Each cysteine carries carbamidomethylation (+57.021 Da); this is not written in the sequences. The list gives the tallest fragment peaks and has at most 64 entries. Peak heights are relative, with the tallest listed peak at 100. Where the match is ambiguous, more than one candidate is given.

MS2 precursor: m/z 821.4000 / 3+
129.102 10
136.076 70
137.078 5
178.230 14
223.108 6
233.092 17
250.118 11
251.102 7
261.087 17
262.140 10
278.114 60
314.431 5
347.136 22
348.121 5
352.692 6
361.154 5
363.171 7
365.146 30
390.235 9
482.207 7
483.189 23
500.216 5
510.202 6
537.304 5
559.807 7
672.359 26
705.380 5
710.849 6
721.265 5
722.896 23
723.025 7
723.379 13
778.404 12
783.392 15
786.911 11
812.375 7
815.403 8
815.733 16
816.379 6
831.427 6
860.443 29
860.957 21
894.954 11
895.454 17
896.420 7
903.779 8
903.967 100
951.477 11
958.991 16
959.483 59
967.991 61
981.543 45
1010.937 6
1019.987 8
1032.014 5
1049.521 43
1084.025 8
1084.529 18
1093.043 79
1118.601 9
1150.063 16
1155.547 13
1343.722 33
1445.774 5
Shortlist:
#1 YNSYQSFQTPQHPSFLFKDK - 99%
Modified residues: none; Chemical formula: C115H160N28O33; Share of listed intensity explained: 78%; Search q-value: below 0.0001; Source protein: Galectin-3-binding protein (Lgals3bp, Q07797); Position in protein: 447-466; Protein's organism: Mus musculus; Observed mass: 2461.178 Da
Fragment matches: 903.967 [y15^2+]; 1093.043 [y18^2+]; 136.076 [imm Y]; 967.991 [y16^2+]; 278.114 [b2]; 959.483 [y16-NH3^2+]; 981.543 [y8]; 1049.521 [y17^2+]; 1343.722 [y11]; 365.146 [b3]; 860.443 [y14^2+]; 672.359 [y11^2+]; 347.136 [b3-H2O]; 1084.529 [y18-NH3^2+]; 233.092 [internal-SY-H2O]; 895.454 [y15-NH3^2+]; 261.087 [b2-NH3]; 958.991 [y16-H2O^2+]; 1150.063 [y19^2+]; 815.733 [p-NH3^3+]; 778.404 [y13-NH3^2+]; 250.118 [a2]; 894.954 [y15-H2O^2+]; 786.911 [y13^2+]; 129.102 [y1-H2O]; 262.140 [y2]; 1118.601 [y9]; 390.235 [y3]; 815.403 [p-H2O^3+]; 1084.025 [y18-H2O^2+]; 251.102 [internal-SY]; 559.807 [y9^2+]; 510.202 [b4-H2O]; 223.108 [internal-SY-CO]; 537.304 [y4]; 137.078 [imm Y isotope]; 348.121 [b3-NH3]

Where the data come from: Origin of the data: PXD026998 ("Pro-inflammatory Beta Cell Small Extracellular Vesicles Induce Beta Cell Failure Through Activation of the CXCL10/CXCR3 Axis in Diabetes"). organism=Mus musculus. Sample conditions: strain: MIN6; material: small extracellular vesicles from beta cells; treatment: pro-inflammatory cytokines. Digest: trypsin. Fragment spectra were generated by HCD and measured on Orbitrap Fusion Lumos.